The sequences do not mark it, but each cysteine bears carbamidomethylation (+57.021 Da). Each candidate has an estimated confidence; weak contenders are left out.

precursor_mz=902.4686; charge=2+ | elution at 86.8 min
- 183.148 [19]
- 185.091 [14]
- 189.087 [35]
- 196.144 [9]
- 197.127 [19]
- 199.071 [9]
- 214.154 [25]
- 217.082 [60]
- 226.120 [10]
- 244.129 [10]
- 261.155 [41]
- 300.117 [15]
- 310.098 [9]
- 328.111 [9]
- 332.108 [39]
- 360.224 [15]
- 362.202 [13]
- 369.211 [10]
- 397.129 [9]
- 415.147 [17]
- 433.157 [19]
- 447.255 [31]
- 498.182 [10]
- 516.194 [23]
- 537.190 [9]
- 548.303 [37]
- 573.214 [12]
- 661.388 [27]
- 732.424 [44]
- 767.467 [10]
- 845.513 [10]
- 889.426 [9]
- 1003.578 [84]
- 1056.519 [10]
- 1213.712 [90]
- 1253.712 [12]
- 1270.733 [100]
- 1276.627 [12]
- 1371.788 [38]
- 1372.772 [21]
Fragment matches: 261.155: y_2 | 360.224: y_3 | 447.255: y_4 | 548.303: y_5 | 661.388: y_6 | 732.424: y_7 | 845.513: y_8 | 1003.578: y_10 | 1213.712: y_12 | 1270.733: y_13 | 1371.788: y_14 | 217.082: b_2 | 332.108: b_3 | 433.157: b_4 | 244.129: y_2-NH3 | 1253.712: y_13-NH3 | 199.071: b_2-H2O | 415.147: b_4-H2O | 516.194: b_5-H2O | 573.214: b_6-H2O | 189.087: a_2 | 369.211: internal-TGPI
Candidate sequences:
1. SEDTTGPITGLALTSVNK: near certain
Modified residues: none
Elemental formula: C76H130N20O30
Calculated mass: 1802.9262 Da
Bond coverage: 13 of 17
Protein match: Golgi-specific brefeldin A-resistance guanine nucleotide exchange factor 1 (GBF1, Q92538)
Observed mass: 1802.923 Da
Stretches of unproven order: S1-E2, P7-I8, T9-G10, N17-K18

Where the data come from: The sample under study is from Homo sapiens. Proteins were proteolysed with trypsin. The instrument was Orbitrap Fusion Lumos.